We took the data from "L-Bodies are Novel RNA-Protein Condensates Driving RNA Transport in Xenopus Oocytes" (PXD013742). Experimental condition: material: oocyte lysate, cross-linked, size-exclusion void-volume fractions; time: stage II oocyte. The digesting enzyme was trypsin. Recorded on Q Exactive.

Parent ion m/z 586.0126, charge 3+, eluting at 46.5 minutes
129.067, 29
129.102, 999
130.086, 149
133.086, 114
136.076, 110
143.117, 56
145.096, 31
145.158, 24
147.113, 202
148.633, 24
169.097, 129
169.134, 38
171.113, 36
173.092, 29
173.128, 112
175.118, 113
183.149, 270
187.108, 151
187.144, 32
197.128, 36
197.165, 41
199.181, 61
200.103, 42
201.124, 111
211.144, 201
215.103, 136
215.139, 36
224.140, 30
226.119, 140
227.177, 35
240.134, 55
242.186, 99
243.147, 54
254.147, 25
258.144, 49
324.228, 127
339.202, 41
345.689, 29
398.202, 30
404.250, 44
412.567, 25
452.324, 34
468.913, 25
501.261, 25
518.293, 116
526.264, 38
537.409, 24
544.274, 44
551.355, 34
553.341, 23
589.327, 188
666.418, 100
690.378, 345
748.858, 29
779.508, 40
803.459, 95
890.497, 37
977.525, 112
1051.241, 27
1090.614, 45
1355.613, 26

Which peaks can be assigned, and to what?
{"y1": 147.113, "y3": 404.250, "y4": 518.293, "y5": 589.327, "y6": 690.378, "y6 2+": 345.689, "y7": 803.459, "y8": 890.497, "y9": 977.525, "y10": 1090.614, "b2": 215.103, "b5": 553.341, "b6": 666.418, "b7": 779.508, "y1-H2O": 129.102, "y1-NH3": 130.086, "y2-H2O": 258.144, "y4-NH3": 501.261, "a2": 187.108, "PLL internal": 324.228, "LKPL internal": 452.324}

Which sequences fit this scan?
- VDLKPLLSSLTANKEK	almost certain, 99%

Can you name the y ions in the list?
y1, y3, y4, y5, y6, y7, y8, y9 and y10.